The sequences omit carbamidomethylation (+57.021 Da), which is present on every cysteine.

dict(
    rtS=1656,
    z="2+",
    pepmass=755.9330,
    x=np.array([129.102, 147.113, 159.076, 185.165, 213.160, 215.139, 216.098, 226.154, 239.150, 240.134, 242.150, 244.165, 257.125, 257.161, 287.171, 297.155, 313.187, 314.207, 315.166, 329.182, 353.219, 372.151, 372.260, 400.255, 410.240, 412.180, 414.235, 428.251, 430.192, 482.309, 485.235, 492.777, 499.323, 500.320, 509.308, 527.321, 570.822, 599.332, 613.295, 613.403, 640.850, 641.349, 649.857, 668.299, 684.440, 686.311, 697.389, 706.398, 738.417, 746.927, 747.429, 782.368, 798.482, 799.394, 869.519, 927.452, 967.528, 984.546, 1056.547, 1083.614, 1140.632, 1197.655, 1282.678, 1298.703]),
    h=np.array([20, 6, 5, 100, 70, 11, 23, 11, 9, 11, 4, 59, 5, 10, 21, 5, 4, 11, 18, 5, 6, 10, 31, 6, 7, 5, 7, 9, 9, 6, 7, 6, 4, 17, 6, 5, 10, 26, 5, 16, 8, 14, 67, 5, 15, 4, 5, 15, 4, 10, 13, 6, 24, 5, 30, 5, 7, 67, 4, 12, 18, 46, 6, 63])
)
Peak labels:
147.113,y1 +K
244.165,y2 +P
372.260,y3 +K
500.320,y4 +Q
613.403,y5 +L
684.440,y6 +A
798.482,y7 +N
869.519,y8 +A
984.546,y9 +D
492.777,y9++
1083.614,y10 +V
1140.632,y11 +G
570.822,y11++
1197.655,y12 +G
599.332,y12++
1298.703,y13 +T
649.857,y13++
706.398,y14++ +L
213.160,b2 +VL
314.207,b3 +T
428.251,b5 +GG
527.321,b6 +V
129.102,y1-H2O
226.154,y2-H2O
482.309,y4-H2O
967.528,y9-NH3
640.850,y13-H2O++
641.349,y13-NH3++
697.389,y14-H2O++
353.219,b4-H2O
410.240,b5-H2O
509.308,b6-H2O
185.165,a2
400.255,a5
499.323,a6
746.927,parent-H2O++
159.076,internal-TG
215.139,internal-LT
216.098,internal-TGG
242.150,internal-LQ
257.125,internal-ANA
257.161,internal-QK
313.187,internal-ALQ
315.166,internal-TGGV
329.182,internal-LTGG
372.151,internal-DANA
747.429,parent-H2O++ 13C
Matches:
1. VLTGGVDANALQKPK [very high, 99%]
PTMs: none; Formula: C66H115N19O21; Cleavages seen: 14 of 14; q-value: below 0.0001; Protein match: Transcription termination factor Rho (rho, A0A2D3LNI0); Species: Prevotella intermedia; Neutral mass: 1509.851 Da

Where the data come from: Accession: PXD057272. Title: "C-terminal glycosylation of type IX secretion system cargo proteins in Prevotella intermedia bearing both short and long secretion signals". Sample source (organism): Prevotella intermedia ATCC 25611 = DSM 20706. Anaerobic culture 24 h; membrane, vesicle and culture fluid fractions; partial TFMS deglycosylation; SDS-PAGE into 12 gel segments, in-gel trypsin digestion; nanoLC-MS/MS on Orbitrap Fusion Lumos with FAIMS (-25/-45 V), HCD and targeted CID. Experimental condition: strain: ATCC 25611; medium: brain-heart infusion and tryptic soy broth with hemin, vitamin K and cysteine; time: 24 h growth. The digest was prepared with trypsin. Instrument used: Orbitrap Fusion Lumos.